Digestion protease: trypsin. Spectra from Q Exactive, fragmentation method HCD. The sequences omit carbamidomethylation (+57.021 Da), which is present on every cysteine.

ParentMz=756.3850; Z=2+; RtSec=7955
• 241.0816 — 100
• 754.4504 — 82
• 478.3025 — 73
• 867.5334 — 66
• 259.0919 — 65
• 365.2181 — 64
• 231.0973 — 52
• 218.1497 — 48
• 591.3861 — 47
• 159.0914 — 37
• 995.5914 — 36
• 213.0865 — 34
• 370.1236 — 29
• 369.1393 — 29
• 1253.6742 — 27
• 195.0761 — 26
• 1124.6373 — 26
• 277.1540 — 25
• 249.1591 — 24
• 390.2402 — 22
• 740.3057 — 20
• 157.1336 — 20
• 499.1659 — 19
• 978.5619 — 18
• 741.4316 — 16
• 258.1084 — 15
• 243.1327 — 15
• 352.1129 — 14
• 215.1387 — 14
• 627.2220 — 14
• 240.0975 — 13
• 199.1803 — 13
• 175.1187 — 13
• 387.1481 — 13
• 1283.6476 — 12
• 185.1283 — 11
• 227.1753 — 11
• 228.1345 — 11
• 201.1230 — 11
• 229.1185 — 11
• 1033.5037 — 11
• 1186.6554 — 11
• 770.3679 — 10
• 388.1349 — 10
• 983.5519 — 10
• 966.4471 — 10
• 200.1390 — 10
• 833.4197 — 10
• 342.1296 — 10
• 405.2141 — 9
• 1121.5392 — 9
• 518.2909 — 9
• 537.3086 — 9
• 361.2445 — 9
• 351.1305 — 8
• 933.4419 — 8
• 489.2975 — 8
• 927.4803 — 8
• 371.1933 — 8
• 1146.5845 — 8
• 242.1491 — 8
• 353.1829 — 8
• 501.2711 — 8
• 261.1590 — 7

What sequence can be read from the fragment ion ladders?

Precursor m/z 756.3850 at 2+ works out to 1510.755 Da neutral mass.

y ions in order from the C-terminus, measured from water plus a proton (19.018):
y2 218.1497: +199.1319 = a mass that would fit A + K
y3 365.2181: +147.0684 = F
y4 478.3025: +113.0844 = L/I
y5 591.3861: +113.0836 = L/I
y6 754.4504: +163.0643 = Y
y7 867.5334: +113.0830 = L/I
y8 995.5914: +128.0580 = Q
y9 1124.6373: +129.0459 = E
y10 1253.6742: +129.0369 = E
Remainder from the last y ion to MH+: 258.09 = possibly E + E

b ladder (N-terminus first), start = proton (1.007):
b2 259.0919: +258.0846 = possibly E + E
b3 388.1349: +129.0430 = E

Combined: {258.0846}EEQLYLLF{199.1319}. These steps give only the mass of each gap. L = Leu or Ile.

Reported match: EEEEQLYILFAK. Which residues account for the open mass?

- EE: calculated 258.085, observed 258.0846
- AK: calculated 199.132, observed 199.1319
The peptide's calculated mass is 1510.756 Da.

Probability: 0.99
Peak assignments: int IL-CO at 199.1803, y2-H2O at 200.1390, y2-NH3 at 201.1230, y2 at 218.1497, int IL at 227.1753, a2 at 231.0973, int EQ-H2O at 240.0975, b2-H2O at 241.0816, int QL at 242.1491, int LY-CO at 249.1591, int EQ at 258.1084, b2 at 259.0919, int LF at 261.1590, int LY at 277.1540, int EQL-H2O at 353.1829, y3 at 365.2181, int EEQ-H2O at 369.1393, b3-H2O at 370.1236, int EQL at 371.1933, int EEQ at 387.1481, b3 at 388.1349, int LYI at 390.2402, int QLY at 405.2141, y4 at 478.3025, b4-H2O at 499.1659, int YILF at 537.3086, y5 at 591.3861, b5-H2O at 627.2220, b6-H2O at 740.3057, y6 at 754.4504, y7 at 867.5334, y8-NH3 at 978.5619, y8 at 995.5914, y9 at 1124.6373, y10 at 1253.6742